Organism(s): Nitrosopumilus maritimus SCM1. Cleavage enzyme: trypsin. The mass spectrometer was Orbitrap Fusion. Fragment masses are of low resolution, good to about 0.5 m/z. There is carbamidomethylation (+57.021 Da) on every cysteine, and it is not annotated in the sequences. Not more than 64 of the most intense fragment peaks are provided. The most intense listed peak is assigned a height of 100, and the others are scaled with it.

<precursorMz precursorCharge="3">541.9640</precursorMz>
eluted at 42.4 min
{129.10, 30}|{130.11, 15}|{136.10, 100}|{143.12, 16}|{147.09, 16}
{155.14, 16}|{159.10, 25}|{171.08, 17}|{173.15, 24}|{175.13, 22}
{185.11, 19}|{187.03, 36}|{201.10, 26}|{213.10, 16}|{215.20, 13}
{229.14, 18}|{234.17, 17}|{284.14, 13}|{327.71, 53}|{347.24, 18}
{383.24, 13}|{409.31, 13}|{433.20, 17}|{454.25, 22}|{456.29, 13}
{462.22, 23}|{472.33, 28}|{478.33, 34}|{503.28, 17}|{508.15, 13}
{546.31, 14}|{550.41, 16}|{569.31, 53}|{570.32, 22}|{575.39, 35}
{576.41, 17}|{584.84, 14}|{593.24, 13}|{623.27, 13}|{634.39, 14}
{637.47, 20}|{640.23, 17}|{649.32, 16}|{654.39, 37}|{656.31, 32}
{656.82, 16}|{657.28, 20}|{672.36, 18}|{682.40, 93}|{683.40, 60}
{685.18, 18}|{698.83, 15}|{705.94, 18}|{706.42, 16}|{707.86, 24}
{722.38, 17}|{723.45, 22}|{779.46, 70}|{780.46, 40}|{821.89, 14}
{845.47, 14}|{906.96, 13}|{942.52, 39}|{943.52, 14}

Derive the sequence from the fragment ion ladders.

The precursor m/z of 541.9640 at charge 3+ translates to a neutral mass of 1622.870 Da.

Reading from the C-terminal end, the y series starts at water plus a proton (19.018):
y1 147.09: +128.07 = K/Q
y2 234.17: +87.08 = S
y3 347.24: +113.07 = L/I
y4 462.22: +114.98 = D
y5 575.39: +113.17 = L/I
y6 722.38: +146.99 = F
y7 779.46: +57.08 = G
y8 942.52: +163.06 = Y
Beyond the last y ion, up to the whole peptide (MH+): 681.36 = an open gap

Stepping through the b ions from the N-terminus, beginning from a proton (1.007):
b2 201.10: +200.09 = a gap that may be A + E, or L/I + S, or T + V (this step gives no order)
b 569.31: +368.21 = an open gap
b 682.40: +113.09 = L/I
b 845.47: +163.07 = Y

These singly charged ions give only part of the sequence: [200.09][368.21]LYGFLDLS(K/Q). Mass does not tell L from I, so L stands for either.

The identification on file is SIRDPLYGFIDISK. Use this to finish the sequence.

SI accounts for the 200.09 gap (calc. 200.116).
RDP accounts for the 368.21 gap (calc. 368.181).
Whole peptide: calculated 1622.867 Da, measured 1622.870.

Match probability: 99%
Fragment ions:
m/z 147.09: y1
m/z 234.17: y2
m/z 347.24: y3
m/z 462.22: y4
m/z 575.39: y5
m/z 722.38: y6
m/z 779.46: y7
m/z 942.52: y8
m/z 634.39: y11²⁺
m/z 201.10: b2
m/z 569.31: b5
m/z 682.40: b6
m/z 845.47: b7
m/z 129.10: y1-H2O
m/z 454.25: b4-H2O
m/z 173.15: a2
m/z 654.39: a6
m/z 136.10: imm Y
m/z 570.32: b5 M+1
m/z 576.41: y5 M+1
m/z 780.46: y7 M+1
m/z 943.52: y8 M+1